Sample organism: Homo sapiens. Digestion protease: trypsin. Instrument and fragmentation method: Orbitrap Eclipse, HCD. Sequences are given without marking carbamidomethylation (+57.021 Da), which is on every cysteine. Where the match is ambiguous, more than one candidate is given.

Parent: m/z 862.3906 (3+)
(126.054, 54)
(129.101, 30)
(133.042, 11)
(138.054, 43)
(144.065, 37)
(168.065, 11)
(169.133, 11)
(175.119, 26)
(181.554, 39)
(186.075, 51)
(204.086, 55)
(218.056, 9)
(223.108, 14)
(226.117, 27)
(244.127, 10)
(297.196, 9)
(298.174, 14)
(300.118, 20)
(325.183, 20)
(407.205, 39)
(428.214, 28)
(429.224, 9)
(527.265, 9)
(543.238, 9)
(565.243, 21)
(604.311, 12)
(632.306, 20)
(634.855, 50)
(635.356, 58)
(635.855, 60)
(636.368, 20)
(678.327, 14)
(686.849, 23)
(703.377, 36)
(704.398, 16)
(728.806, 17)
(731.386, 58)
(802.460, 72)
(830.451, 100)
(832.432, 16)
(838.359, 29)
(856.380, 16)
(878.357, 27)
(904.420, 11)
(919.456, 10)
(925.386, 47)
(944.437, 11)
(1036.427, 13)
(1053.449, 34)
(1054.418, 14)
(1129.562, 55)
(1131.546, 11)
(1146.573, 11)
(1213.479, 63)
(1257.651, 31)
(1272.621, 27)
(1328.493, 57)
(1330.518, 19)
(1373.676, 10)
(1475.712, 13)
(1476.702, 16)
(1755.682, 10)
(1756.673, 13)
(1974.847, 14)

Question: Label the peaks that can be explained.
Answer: {"830.451": "b8", "802.460": "a8", "1213.479": "y9", "731.386": "b7", "1328.493": "y10", "1129.562": "b11", "925.386": "y7", "407.205": "b3", "1053.449": "y8", "1257.651": "b12", "838.359": "y6", "428.214": "internal PSDK", "226.117": "internal PGA", "878.357": "y14(2+)", "175.119": "y1", "686.849": "b13(2+)", "565.243": "y4", "632.306": "b6", "300.118": "internal PSD", "728.806": "y11(2+)", "856.380": "precursor-18(3+)", "223.108": "a2", "678.327": "y5", "1756.673": "y14 13C", "1036.427": "y8-17", "133.042": "Imm-C(cam)", "1755.682": "y14", "244.127": "internal DK", "543.238": "internal PSDKN[+0.9840]"}

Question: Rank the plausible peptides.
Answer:
  SYRPGAVVPSDKN[+0.9840]CQSCLCTER (prob. 99%)

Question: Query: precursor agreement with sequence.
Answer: That is an error of +1.2 ppm, since the calculated m/z is 862.3896.

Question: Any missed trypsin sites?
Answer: The number of missed sites is 1: after K12.